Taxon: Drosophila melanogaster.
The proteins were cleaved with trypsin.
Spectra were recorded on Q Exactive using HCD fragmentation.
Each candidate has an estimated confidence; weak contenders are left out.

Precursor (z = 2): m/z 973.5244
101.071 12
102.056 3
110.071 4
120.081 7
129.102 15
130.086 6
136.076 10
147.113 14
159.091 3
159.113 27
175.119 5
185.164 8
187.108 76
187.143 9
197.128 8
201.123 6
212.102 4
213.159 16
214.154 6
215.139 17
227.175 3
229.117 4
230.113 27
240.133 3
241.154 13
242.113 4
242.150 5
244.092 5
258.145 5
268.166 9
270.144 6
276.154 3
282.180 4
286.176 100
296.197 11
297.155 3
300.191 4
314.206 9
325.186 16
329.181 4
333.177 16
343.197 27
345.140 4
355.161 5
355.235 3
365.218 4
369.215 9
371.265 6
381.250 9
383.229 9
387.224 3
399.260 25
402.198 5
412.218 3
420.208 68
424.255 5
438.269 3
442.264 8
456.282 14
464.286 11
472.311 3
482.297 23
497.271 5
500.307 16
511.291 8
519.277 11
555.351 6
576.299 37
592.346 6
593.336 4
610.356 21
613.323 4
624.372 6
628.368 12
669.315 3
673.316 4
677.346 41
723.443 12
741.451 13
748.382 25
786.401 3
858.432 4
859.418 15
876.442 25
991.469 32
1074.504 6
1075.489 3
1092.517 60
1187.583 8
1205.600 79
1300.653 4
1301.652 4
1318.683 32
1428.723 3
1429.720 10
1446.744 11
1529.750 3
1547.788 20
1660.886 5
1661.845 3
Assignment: SVVLTQILTDQATGVSGEK
Confidence: 99%
Mods: none
Monoisotopic mass: 1945.0368 Da
Error: -1.3 ppm
Intensity explained: 86%
Bonds covered: 17 of 18
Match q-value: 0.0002
Specificity: one end was not made by the enzyme
Order not fixed by the main ion series: S1-V2
Peak identities: [(286.176, "b3"), (1205.600, "y12"), (187.108, "b2"), (420.208, "y4"), (1092.517, "y11"), (677.346, "y7"), (576.299, "y6"), (1318.683, "y13"), (991.469, "y10"), (343.197, "int(LTQ)"), (230.113, "int(TQ)"), (159.113, "a2"), (748.382, "y8"), (399.260, "b4"), (876.442, "y9"), (482.297, "b5-H2O"), (610.356, "b6-H2O"), (1547.788, "y15"), (215.139, "int(LT)"), (213.159, "int(VL)"), (333.177, "y3"), (500.307, "b5"), (325.186, "int(LTQ-H2O)"), (129.102, "y1-H2O"), (859.418, "y9-NH3"), (456.282, "int(LTQI)"), (147.113, "y1"), (741.451, "b7"), (628.368, "b6"), (723.443, "b7-H2O"), (101.071, "Q immonium"), (296.197, "int(VLT-H2O)"), (519.277, "y5"), (1446.744, "y14"), (1429.720, "y14-NH3"), (314.206, "int(VLT)"), (268.166, "b3-H2O"), (381.250, "b4-H2O"), (187.143, "int(LT-CO)"), (185.164, "int(VL-CO)"), (197.128, "int(LT-H2O)"), (442.264, "int(VLTQ)"), (1187.583, "y12-H2O"), (130.086, "y1-NH3"), (214.154, "int(QI-CO)"), (1074.504, "y11-H2O"), (371.265, "a4"), (242.150, "int(QI)"), (402.198, "y4-H2O"), (244.092, "int(DQ)"), (258.145, "y2-H2O"), (1660.886, "y16"), (858.432, "y9-H2O"), (212.102, "int(TQ-H2O)"), (1301.652, "y13-NH3"), (329.181, "int(ATGV)"), (345.140, "int(TDQ)"), (1075.489, "y11-NH3"), (355.235, "int(QIL)"), (1428.723, "y14-H2O"), (227.175, "int(IL)"), (276.154, "y2"), (472.311, "a5"), (102.056, "E immonium")]